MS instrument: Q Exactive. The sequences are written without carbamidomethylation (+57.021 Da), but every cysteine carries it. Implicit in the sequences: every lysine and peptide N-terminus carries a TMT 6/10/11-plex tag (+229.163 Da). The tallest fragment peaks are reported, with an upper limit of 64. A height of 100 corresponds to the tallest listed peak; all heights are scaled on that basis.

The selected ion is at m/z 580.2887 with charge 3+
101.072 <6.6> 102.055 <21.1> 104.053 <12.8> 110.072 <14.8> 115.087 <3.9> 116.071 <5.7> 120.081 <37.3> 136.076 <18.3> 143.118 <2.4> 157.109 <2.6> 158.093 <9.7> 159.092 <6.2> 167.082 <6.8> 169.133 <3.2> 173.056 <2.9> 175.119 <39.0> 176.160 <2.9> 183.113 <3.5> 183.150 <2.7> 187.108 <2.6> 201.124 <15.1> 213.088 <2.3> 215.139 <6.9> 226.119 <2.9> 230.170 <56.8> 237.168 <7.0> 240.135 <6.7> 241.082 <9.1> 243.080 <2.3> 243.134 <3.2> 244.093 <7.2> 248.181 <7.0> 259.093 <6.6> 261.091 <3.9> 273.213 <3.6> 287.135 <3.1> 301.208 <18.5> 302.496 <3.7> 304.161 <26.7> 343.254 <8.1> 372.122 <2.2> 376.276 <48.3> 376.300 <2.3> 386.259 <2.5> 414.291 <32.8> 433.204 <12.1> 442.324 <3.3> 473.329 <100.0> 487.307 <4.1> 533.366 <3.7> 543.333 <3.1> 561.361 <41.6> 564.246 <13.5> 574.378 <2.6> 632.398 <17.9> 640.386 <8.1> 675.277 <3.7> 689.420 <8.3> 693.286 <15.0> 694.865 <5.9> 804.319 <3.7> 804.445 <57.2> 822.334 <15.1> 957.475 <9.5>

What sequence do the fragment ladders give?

The neutral mass is 1737.844 Da for the 3+ precursor at m/z 580.2887.

Stepping through the y ions from the C-terminus, beginning from water plus a proton (19.018):
y1 175.119: +156.101 = R
y2 304.161: +129.042 = E
y3 433.204: +129.043 = E
y4 564.246: +131.042 = M
y5 693.286: +129.040 = E
y6 822.334: +129.048 = E
Between the last y ion and the whole peptide (MH+): 916.52 = an unassigned stretch

b fragments, read from the N-terminus, starting with one proton (1.007):
b1 301.208: +300.201 = A with the terminal +229.16
b2 414.291: +113.083 = L/I
b3 561.361: +147.070 = F
b4 632.398: +71.037 = A
b5 689.420: +57.022 = G
b6 804.445: +115.025 = D

Joining the ladders at b 804.445 and y 822.334: 113.08 = L/I

The peptide comes out as ALFAGDIEEMEER, calculated mass 1737.845 Da. These steps cannot tell L from I.

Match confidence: firm
Explained peaks: 175.119 [y1], 304.161 [y2], 433.204 [y3], 564.246 [y4], 693.286 [y5], 822.334 [y6], 301.208 [b1], 414.291 [b2], 561.361 [b3], 632.398 [b4], 689.420 [b5], 804.445 [b6], 157.109 [y1-H2O], 158.093 [y1-NH3], 287.135 [y2-NH3], 675.277 [y5-H2O], 804.319 [y6-H2O], 273.213 [a1], 533.366 [a3], 173.056 [GD internal], 215.139 [IE-CO internal], 241.082 [EE-H2O internal], 243.080 [EM-H2O internal], 243.134 [IE internal], 244.093 [AGD internal], 259.093 [EE internal], 261.091 [EM internal], 102.055 [immonium E], 104.053 [immonium M], 120.081 [immonium F], 230.170 [tag ion]